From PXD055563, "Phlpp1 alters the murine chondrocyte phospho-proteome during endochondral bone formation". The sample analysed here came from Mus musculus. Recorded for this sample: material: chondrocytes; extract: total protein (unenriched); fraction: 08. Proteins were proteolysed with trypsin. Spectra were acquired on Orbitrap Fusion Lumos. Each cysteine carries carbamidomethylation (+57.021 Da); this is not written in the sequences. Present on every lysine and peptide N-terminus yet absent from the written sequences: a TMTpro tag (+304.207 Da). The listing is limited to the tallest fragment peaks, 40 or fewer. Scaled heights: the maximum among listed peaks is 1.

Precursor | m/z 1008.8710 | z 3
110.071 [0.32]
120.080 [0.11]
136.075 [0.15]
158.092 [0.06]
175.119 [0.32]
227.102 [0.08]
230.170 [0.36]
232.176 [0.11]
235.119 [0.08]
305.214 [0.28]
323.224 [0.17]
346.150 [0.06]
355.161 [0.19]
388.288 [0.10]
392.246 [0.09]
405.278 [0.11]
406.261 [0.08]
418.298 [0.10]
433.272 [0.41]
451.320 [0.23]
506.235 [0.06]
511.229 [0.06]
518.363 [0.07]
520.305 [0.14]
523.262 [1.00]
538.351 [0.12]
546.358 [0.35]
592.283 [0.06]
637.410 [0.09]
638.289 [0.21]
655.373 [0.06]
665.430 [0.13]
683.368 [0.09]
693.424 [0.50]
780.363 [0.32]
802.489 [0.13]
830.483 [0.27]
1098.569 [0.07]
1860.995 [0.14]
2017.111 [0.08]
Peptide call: QLFHPEQLITGKEDAAN(deam)NYAR - fairly confident, 90%
Monoisotopic mass: 3023.5962 Da
Share of listed intensity explained: 71%
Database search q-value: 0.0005
Precursor neutral mass: 3023.591 Da
Order not fixed by the main ion series: P5-D14, N18-A20
Peak annotations:
110.071 [0.32] (H immonium)
120.080 [0.11] (F immonium)
136.075 [0.15] (Y immonium)
158.092 [0.06] (y1-NH3)
175.119 [0.32] (y1)
227.102 [0.08] (internal-PE)
230.170 [0.36] (unassigned)
232.176 [0.11] (unassigned)
235.119 [0.08] (internal-HP)
305.214 [0.28] (whole tag)
323.224 [0.17] (unassigned)
346.150 [0.06] (unassigned)
355.161 [0.19] (internal-PEQ)
388.288 [0.10] (unassigned)
392.246 [0.09] (unassigned)
405.278 [0.11] (a1)
406.261 [0.08] (unassigned)
418.298 [0.10] (unassigned)
433.272 [0.41] (b1)
451.320 [0.23] (unassigned)
506.235 [0.06] (y4-NH3)
511.229 [0.06] (internal-FHPE)
518.363 [0.07] (a2)
520.305 [0.14] (unassigned)
523.262 [1.00] (y4)
538.351 [0.12] (unassigned)
546.358 [0.35] (b2)
592.283 [0.06] (unassigned)
637.410 [0.09] (unassigned)
638.289 [0.21] (y5)
655.373 [0.06] (unassigned)
665.430 [0.13] (a3)
683.368 [0.09] (unassigned)
693.424 [0.50] (b3)
780.363 [0.32] (y7)
802.489 [0.13] (a4)
830.483 [0.27] (b4)
1098.569 [0.07] (unassigned)
1860.995 [0.14] (unassigned)
2017.111 [0.08] (unassigned)